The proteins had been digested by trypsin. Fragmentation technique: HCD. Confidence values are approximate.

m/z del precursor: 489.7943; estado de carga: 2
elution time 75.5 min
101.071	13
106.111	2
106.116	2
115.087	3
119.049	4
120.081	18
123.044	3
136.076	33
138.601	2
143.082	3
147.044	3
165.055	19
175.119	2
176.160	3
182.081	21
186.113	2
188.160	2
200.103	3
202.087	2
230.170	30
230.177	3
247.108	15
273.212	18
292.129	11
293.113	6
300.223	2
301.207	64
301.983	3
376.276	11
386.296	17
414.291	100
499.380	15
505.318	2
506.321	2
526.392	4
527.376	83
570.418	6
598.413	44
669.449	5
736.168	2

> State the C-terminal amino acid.
That is tyrosine (Y).

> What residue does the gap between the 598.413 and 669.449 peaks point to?
A gap of 71.036 fits alanine (A), residue mass 71.037.

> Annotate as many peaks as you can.
y1: 182.08
b1: 301.21
b2: 414.29
b3: 527.38
b4: 598.41
b5: 669.45
y2-H2O: 292.13
y2-NH3: 293.11
a1: 273.21
a2: 386.30
a3: 499.38
a4: 570.42
internal AA-CO: 115.09
internal AA: 143.08
internal AQ: 200.10
Imm-Q: 101.07
Imm-Y: 136.08
cleaved tag: 230.17

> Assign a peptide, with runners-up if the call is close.
(+229.16)-ALIAAQY - 0.99

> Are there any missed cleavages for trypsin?
None.

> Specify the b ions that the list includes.
b1, b2, b3, b4 and b5.